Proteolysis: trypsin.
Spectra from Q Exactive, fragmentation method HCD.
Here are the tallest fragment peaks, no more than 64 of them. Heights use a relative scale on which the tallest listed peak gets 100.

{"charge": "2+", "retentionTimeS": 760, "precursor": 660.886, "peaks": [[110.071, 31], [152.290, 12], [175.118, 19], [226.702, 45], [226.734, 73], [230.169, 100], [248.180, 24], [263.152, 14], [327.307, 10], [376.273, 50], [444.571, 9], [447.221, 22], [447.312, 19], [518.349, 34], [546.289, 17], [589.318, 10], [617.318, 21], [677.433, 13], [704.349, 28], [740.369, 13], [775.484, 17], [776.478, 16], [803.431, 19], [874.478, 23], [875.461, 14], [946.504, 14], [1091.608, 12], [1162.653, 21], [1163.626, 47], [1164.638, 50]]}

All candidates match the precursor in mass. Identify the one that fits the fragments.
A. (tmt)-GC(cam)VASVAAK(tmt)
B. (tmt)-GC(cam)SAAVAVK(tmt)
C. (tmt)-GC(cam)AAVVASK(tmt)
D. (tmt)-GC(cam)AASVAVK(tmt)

Candidate A, (tmt)-GC(cam)VASVAAK(tmt).

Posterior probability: 0.99
Assignments:
230.169: cleaved tag
376.273: y_1
447.221: b_2
447.312: y_2
518.349: y_3
546.289: b_3
617.318: b_4
704.349: b_5
775.484: y_6
776.478: y_6 13C
803.431: b_6